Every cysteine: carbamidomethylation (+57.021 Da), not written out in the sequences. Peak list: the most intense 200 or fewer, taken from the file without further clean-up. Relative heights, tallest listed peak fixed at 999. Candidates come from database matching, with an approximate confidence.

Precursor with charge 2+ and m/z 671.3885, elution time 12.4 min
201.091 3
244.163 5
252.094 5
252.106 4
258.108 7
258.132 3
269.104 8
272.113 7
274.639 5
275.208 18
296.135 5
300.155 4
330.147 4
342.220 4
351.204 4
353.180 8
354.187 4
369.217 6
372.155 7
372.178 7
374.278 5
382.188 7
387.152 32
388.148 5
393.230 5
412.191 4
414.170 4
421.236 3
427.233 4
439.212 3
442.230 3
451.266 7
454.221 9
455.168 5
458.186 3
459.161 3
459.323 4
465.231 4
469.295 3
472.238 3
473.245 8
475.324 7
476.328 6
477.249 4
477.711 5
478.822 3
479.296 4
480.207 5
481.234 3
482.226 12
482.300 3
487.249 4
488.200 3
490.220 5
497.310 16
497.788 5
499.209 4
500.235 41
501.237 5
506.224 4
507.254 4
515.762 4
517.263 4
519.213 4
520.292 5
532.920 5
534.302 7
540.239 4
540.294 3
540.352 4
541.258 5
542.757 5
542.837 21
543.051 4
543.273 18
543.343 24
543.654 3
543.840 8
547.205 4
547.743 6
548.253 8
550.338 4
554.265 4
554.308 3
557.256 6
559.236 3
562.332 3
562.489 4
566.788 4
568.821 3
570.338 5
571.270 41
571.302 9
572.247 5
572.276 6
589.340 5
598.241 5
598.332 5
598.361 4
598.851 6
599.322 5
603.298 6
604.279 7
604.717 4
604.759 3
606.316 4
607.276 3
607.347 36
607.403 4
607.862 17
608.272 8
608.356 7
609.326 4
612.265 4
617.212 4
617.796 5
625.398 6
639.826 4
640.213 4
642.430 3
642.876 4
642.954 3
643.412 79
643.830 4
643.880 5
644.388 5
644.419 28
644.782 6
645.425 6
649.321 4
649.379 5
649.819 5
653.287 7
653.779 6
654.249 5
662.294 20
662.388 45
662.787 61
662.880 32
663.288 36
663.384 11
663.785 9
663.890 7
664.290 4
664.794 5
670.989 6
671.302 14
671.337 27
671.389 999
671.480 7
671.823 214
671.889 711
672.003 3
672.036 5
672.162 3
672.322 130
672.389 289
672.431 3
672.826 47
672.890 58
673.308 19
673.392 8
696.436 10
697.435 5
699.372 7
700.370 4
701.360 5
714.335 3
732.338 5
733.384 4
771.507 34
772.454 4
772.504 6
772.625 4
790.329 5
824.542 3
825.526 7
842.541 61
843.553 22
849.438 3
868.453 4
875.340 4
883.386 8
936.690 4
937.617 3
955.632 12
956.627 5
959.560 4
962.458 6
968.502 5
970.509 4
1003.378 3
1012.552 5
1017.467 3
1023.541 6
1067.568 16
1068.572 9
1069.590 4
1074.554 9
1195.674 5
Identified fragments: 275.208 [y2], 374.278 [y3], 475.324 [y4], 643.412 [y6], 771.507 [y7], 842.541 [y8], 955.632 [y9], 542.837 [y10^2], 642.876 [y12^2], 258.108 [b3], 387.152 [b4], 500.235 [b5], 571.270 [b6], 699.372 [b7], 968.502 [b10], 1067.568 [b11], 1195.674 [b12], 598.332 [b12^2], 625.398 [y6-H2O], 824.542 [y8-H2O], 825.526 [y8-NH3], 937.617 [y9-H2O], 598.361 [y11-H2O^2], 598.851 [y11-NH3^2], 482.226 [b5-H2O], 849.438 [b9-H2O], 589.340 [b12-H2O^2], 472.238 [a5], 543.273 [a6], 662.388 [p-H2O^2], 662.880 [p-NH3^2], 671.389 [p^2], 372.178 [internal-EEL], 497.310 [internal-PATVK], 501.237 [b5 isotope], 543.343 [y10^2 isotope], 543.840 [y10^2 2nd isotope], 572.276 [b6 isotope], 663.384 [p-NH3^2 isotope], 663.890 [p-NH3^2 2nd isotope], 671.889 [p^2 isotope], 700.370 [b7 isotope], 772.504 [y7 isotope], 956.627 [y9 isotope], 1068.572 [b11 isotope]
Call: GAEELAKPATVKK
Conf.: 99%
Mods: none
Molecular formula: C59H104N16O19
Share of listed intensity explained: 59%
Backbone bonds with an ion: 10 of 12
Measured neutral mass: 1340.762 Da
Order not shown by the fragments: A2-E3, P8-A9

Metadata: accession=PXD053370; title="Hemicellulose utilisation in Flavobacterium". The sample originates from Flavobacterium sp. F52. Recorded for this sample: material: whole cells; medium: minimal A medium with glucose. Enzymatic digestion was performed using trypsin. Note that the instrument was Orbitrap Fusion.